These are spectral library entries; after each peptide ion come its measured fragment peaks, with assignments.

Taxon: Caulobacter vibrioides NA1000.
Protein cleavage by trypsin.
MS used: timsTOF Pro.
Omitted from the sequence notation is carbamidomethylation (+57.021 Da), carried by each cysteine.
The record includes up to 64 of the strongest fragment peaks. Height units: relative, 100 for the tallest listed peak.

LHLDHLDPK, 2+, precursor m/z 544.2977
[210.111,4]
[223.155,7] (a2)
[223.162,3]
[226.157,4] (y2-H2O)
[234.121,7]
[244.165,53] (y2)
[251.150,20] (b2)
[253.094,15] (int. DH)
[256.165,5]
[268.122,5]
[276.176,4]
[277.156,4]
[312.155,4]
[321.176,3]
[343.189,4]
[348.160,17]
[348.170,3]
[364.288,3]
[365.072,4]
[365.229,4]
[366.177,46] (int. HLD)
[368.198,4]
[369.147,3]
[373.149,3]
[373.175,5]
[373.207,5]
[388.180,6]
[394.172,8]
[463.187,5]
[468.195,4]
[470.265,5]
[479.262,18] (b4)
[481.202,28] (int. DHLD)
[481.276,4]
[482.259,4]
[488.260,7]
[503.230,4]
[504.283,7]
[526.785,7]
[535.295,5] (precursor-H2O++)
[570.313,3]
[576.277,3]
[582.288,4]
[588.328,7] (a5)
[591.316,19] (y5-H2O)
[594.288,65]
[597.300,9]
[609.339,19] (y5)
[616.319,18] (b5)
[653.341,3]
[690.377,11]
[701.408,11]
[724.365,17] (y6)
[728.416,3]
[731.347,48]
[761.411,12]
[819.441,4] (y7-H2O)
[826.414,5] (b7-H2O)
[837.445,30] (y7)
[844.435,100] (b7)
[845.482,4]
[876.446,8]
[974.491,26] (y8)
[975.474,10]
Chance of being right: 0.95